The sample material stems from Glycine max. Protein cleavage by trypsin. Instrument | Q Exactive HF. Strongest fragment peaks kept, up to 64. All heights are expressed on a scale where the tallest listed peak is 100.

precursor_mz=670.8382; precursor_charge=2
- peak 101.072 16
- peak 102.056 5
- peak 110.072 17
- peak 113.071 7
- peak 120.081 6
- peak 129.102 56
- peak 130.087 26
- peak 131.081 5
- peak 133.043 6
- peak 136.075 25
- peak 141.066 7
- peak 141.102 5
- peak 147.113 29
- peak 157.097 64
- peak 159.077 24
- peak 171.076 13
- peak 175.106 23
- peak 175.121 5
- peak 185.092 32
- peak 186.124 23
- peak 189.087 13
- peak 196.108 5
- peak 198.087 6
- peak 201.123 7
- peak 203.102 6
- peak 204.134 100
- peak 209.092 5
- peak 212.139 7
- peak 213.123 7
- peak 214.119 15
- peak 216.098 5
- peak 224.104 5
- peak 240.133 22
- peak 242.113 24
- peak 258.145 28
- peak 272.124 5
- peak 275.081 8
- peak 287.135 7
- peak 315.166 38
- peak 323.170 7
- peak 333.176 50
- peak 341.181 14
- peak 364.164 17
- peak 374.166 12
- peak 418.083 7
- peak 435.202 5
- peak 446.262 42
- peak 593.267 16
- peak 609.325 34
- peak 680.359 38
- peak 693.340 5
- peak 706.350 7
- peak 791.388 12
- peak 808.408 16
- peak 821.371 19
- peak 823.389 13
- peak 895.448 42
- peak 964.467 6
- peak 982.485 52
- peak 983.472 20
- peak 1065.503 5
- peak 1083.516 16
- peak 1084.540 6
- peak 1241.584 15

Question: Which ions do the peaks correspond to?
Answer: 204.134: y2+, 157.097: b2+, 129.102: a2+, 982.485: y9+, 333.176: y3+, 446.262: y4+, 895.448: y8+, 315.166: y3-H2O+, 680.359: y6+, 609.325: y5+, 185.092: internal TT-H2O, 147.113: y1+, 258.145: b3+, 130.087: y1-NH3+, 136.075: imm Y, 159.077: internal GT, 186.124: y2-H2O+, 175.106: internal TT-CO, 240.133: b3-H2O+, 101.072: imm Q, 808.408: y7+, 1083.516: y10+, 1241.584: y12+, 341.181: b4-H2O+, 171.076: internal TS-H2O, 189.087: internal TS, 791.388: y7-NH3+, 374.166: internal SSQA, 141.066: internal GT-H2O, 287.135: internal SQA, 203.102: internal TT, 198.087: internal SQ-H2O, 964.467: y9-H2O+, 216.098: internal SQ, 102.056: imm E, 131.081: internal GT-CO

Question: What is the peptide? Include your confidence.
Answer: {"VGTTSSQAYLEGK": "secure, 99%"}

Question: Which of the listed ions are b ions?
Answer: b2 and b3.

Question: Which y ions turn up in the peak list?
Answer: y1, y2, y3, y4, y5, y6, y7, y8, y9, y10 and y12.